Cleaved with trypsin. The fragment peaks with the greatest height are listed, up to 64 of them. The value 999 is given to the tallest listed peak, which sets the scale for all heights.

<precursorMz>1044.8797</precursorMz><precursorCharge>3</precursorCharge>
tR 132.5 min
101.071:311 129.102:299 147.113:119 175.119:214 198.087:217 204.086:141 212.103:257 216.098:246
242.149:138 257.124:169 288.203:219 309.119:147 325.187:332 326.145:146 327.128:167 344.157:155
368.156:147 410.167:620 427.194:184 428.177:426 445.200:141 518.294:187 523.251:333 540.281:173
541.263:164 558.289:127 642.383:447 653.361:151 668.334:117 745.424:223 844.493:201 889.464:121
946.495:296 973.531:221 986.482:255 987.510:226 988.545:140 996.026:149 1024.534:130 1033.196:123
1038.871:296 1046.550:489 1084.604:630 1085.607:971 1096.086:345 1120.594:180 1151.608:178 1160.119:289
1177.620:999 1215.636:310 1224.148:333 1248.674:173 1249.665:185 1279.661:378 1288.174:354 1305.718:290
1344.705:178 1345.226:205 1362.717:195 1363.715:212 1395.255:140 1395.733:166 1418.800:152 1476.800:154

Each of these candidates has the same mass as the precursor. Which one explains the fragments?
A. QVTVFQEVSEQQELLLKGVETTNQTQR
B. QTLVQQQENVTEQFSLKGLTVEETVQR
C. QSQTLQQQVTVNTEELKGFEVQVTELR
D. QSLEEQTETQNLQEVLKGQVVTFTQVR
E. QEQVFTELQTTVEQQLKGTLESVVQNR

Answer: C, QSQTLQQQVTVNTEELKGFEVQVTELR. b and y ions that find a matching peak: 3 for A, 2 for B, 24 for C, 2 for D and 2 for E.

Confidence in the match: 0.99
Identified fragments: 101.071 a1, 175.119 y1, 198.087 b2-H2O, 216.098 b2, 242.149 internal-LQ, 257.124 internal-QQ, 288.203 y2, 326.145 b3-H2O, 327.128 b3-NH3, 344.157 b3, 427.194 b4-H2O, 428.177 b4-NH3, 445.200 b4, 518.294 y4, 540.281 b5-H2O, 541.263 b5-NH3, 558.289 b5, 653.361 y11^2, 668.334 b6-H2O, 745.424 y6, 844.493 y7, 889.464 y15^2, 946.495 y16^2, 973.531 y8, 987.510 y17-NH3^2, 996.026 y17^2, 1038.871 p-H2O^3, 1046.550 y18^2, 1096.086 y19^2, 1120.594 y9, 1151.608 y20-NH3^2, 1160.119 y20^2, 1177.620 y10, 1215.636 y21-NH3^2, 1224.148 y21^2, 1279.661 y22-NH3^2, 1288.174 y22^2, 1305.718 y11, 1344.705 y23^2, 1418.800 y12